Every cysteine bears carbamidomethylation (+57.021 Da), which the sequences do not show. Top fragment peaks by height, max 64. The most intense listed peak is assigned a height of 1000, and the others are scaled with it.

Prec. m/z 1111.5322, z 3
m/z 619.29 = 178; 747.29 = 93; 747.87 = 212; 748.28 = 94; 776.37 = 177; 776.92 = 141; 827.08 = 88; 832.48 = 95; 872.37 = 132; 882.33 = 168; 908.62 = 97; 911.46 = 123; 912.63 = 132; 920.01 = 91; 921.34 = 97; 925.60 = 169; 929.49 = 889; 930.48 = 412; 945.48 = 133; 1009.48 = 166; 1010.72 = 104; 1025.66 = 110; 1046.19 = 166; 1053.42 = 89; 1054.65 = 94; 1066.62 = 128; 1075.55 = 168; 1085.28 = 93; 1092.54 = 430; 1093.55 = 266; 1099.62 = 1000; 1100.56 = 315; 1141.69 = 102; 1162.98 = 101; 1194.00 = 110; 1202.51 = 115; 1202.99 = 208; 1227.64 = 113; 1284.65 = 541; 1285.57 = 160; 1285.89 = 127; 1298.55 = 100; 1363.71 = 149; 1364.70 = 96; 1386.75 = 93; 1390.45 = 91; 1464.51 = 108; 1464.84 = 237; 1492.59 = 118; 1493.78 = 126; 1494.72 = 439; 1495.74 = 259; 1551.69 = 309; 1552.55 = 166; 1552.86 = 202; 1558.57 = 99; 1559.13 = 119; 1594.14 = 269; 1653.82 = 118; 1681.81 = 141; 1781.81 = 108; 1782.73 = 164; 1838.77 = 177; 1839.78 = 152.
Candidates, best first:
1. TPGHPEFGWTPGVESTTGPLGQGIGN(-17.03)GVGMAAAAK [35%]
Annotated peaks:
m/z 619.29 = 178 <y7 or b6>; 747.29 = 93 <unassigned>; 747.87 = 212 <y17^2>; 748.28 = 94 <unassigned>; 776.37 = 177 <y18^2>; 776.92 = 141 <unassigned>; 827.08 = 88 <y19^2>; 832.48 = 95 <unassigned>; 872.37 = 132 <y10>; 882.33 = 168 <unassigned>; 908.62 = 97 <unassigned>; 911.46 = 123 <unassigned>; 912.63 = 132 <unassigned>; 920.01 = 91 <b18^2>; 921.34 = 97 <unassigned>; 925.60 = 169 <unassigned>; 929.49 = 889 <y11>; 930.48 = 412 <y11 iso1>; 945.48 = 133 <unassigned>; 1009.48 = 166 <b9>; 1010.72 = 104 <unassigned>; 1025.66 = 110 <unassigned>; 1046.19 = 166 <unassigned>; 1053.42 = 89 <b21^2>; 1054.65 = 94 <y24-18^2>; 1066.62 = 128 <unassigned>; 1075.55 = 168 <unassigned>; 1085.28 = 93 <unassigned>; 1092.54 = 430 <b10-18>; 1093.55 = 266 <b10-18 iso1>; 1099.62 = 1000 <y13>; 1100.56 = 315 <y13 iso1>; 1141.69 = 102 <unassigned>; 1162.98 = 101 <unassigned>; 1194.00 = 110 <unassigned>; 1202.51 = 115 <b24^2>; 1202.99 = 208 <unassigned>; 1227.64 = 113 <y14>; 1284.65 = 541 <y15>; 1285.57 = 160 <y15 iso1>; 1285.89 = 127 <unassigned>; 1298.55 = 100 <unassigned>; 1363.71 = 149 <b13>; 1364.70 = 96 <b13 iso1>; 1386.75 = 93 <unassigned>; 1390.45 = 91 <unassigned>; 1464.51 = 108 <unassigned>; 1464.84 = 237 <unassigned>; 1492.59 = 118 <b14>; 1493.78 = 126 <b14 iso1>; 1494.72 = 439 <y17>; 1495.74 = 259 <y17 iso1>; 1551.69 = 309 <y18 or a15>; 1552.55 = 166 <unassigned>; 1552.86 = 202 <unassigned>; 1558.57 = 99 <unassigned>; 1559.13 = 119 <unassigned>; 1594.14 = 269 <unassigned>; 1653.82 = 118 <unassigned>; 1681.81 = 141 <unassigned>; 1781.81 = 108 <b17>; 1782.73 = 164 <unassigned>; 1838.77 = 177 <b18>; 1839.78 = 152 <b18 iso1>.

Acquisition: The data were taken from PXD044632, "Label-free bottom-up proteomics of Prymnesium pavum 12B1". The specimen is from Prymnesium parvum. Sample details: strain: 12B1; material: lyophilized cell pellet; extract: tryptic peptides (urea/SDS lysate). Proteolysis was carried out with trypsin. Instrument used: Orbitrap Fusion. Fragmentation used: CID. Fragment m/z values are accurate only to about 0.5.